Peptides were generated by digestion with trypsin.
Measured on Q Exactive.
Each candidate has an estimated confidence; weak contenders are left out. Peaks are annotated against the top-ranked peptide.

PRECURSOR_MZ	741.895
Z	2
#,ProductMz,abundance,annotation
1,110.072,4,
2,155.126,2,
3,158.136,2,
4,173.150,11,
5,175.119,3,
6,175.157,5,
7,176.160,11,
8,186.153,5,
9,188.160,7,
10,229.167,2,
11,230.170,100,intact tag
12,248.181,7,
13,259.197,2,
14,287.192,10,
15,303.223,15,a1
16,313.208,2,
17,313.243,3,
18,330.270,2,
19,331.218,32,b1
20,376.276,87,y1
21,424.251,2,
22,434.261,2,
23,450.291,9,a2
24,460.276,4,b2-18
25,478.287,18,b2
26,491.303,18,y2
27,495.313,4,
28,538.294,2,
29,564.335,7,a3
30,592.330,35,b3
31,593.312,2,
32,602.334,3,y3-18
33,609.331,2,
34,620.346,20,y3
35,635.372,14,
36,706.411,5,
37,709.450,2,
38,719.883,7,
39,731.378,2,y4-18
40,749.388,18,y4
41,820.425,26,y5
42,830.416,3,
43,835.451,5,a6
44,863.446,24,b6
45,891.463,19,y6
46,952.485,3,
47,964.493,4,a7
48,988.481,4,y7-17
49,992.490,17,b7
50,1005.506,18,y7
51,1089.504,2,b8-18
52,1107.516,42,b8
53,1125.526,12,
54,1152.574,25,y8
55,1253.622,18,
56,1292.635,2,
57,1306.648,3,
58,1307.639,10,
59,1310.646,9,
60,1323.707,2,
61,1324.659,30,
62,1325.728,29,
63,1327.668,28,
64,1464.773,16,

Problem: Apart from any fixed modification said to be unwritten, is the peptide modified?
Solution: Yes. Modification entry: a TMT 6/10/11-plex tag on the N-terminus and a TMT 6/10/11-plex tag on K9.

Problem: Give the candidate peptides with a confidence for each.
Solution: (+229.16)-TFNAAEEDK(+229.16) - confident, 99%

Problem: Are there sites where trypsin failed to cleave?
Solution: No site was missed.

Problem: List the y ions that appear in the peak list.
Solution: y1, y2, y3, y4, y5, y6, y7 and y8.

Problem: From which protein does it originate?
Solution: Coagulase (Q53655), residues 174 to 182 (other genes whose proteins hold it: 3).

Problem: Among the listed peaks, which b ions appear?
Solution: b1, b2, b3, b6, b7 and b8.